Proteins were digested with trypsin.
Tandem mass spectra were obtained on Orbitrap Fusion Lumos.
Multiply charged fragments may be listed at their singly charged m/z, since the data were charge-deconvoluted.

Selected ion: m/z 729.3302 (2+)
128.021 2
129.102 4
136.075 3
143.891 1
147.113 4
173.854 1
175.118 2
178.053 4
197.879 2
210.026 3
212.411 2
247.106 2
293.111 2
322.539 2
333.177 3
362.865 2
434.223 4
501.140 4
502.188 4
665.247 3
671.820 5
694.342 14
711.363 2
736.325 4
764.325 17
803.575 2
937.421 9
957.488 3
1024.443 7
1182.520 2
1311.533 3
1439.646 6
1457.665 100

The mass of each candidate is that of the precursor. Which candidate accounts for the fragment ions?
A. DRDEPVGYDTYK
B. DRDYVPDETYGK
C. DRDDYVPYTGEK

C - DRDDYVPYTGEK.

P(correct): 99%
Peak annotations:
| m/z | ion |
|---|---|
| 147.113 | y1 |
| 333.177 | y3 |
| 434.223 | y4 |
| 694.342 | y6 |
| 671.820 | y11^2 |
| 502.188 | b4 |
| 665.247 | b5 |
| 764.325 | b6 |
| 1024.443 | b8 |
| 1182.520 | b10 |
| 1311.533 | b11 |
| 129.102 | y1-H2O |
| 736.325 | a6 |
| 1457.665 | p |
| 136.075 | immonium Y |